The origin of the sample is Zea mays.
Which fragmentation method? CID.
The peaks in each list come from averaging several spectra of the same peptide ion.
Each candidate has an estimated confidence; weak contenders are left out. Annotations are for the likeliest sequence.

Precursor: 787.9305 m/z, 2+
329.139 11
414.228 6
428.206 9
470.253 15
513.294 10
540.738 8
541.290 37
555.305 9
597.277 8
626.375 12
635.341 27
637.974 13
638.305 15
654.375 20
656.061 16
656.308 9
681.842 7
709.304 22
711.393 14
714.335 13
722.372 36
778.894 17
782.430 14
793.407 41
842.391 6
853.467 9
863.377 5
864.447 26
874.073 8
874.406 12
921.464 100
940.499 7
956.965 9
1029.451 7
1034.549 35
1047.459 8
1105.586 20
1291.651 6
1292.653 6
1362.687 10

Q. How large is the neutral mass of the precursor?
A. It is 1573.846 Da, since (m/z − 1.00728) × 2 gives that value.

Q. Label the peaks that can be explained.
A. 635.341 y5, 722.372 y6, 793.407 y7, 864.447 y8, 921.464 y9, 1034.549 y10, 1105.586 y11, 1291.651 y13, 1362.687 y14, 681.842 y14(2+), 470.253 b5, 541.290 b6, 654.375 b7, 711.393 b8, 782.430 b9, 853.467 b10, 940.499 b11, 513.294 a6, 626.375 a7, 329.139 int(AGEA), 1292.653 y13 13C

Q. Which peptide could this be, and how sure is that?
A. VIAGEALGAASPVYTR (high, 99%)

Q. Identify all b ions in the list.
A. b5, b6, b7, b8, b9, b10 and b11.

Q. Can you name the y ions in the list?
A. y5, y6, y7, y8, y9, y10, y11, y13 and y14.